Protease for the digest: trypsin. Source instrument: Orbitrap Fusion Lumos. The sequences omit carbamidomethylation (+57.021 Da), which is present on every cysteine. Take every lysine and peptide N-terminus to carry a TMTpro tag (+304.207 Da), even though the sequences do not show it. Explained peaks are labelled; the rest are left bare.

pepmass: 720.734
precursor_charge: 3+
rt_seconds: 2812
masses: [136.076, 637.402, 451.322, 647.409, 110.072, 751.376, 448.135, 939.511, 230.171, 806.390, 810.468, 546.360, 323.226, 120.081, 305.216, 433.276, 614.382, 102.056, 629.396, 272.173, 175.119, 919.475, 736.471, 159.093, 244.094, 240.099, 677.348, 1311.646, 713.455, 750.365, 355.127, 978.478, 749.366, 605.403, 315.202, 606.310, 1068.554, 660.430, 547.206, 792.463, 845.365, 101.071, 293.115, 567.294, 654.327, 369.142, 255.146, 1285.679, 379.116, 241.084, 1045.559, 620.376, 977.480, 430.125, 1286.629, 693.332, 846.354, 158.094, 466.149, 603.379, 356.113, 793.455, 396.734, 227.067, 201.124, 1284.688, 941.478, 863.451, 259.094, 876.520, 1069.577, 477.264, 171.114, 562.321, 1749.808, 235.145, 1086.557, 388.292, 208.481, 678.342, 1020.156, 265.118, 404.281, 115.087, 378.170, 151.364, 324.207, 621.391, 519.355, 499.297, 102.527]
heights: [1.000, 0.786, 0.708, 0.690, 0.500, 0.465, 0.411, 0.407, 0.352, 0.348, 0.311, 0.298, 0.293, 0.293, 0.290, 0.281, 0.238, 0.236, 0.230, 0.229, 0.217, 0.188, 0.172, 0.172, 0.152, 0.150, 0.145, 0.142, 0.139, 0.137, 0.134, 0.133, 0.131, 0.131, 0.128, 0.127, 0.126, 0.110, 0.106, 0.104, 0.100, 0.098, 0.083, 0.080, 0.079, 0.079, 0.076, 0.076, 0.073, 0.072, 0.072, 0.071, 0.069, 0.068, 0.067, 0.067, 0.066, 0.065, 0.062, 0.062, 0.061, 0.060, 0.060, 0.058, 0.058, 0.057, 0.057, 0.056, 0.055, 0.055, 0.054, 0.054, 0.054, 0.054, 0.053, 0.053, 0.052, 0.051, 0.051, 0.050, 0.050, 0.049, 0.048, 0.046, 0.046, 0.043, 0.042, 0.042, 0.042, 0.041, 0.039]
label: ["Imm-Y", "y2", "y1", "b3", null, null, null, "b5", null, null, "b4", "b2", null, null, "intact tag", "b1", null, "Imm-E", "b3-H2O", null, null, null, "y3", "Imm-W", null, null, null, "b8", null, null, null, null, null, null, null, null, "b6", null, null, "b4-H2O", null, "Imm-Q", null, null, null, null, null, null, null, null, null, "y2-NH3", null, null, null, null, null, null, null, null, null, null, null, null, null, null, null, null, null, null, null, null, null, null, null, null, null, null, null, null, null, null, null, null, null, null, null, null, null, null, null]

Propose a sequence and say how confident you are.
QLTYEEQDLVWK (prob. 99%)
Looks chimeric with: GDEAELYVDIGAYGEPR, 3+, precursor 720.03. Ions: 175.119 (y1); 272.173 (y2); 477.264 (b2); 606.310 (b3); 677.348 (b4); 749.366 (y7); 806.390 (b5); 919.475 (b6)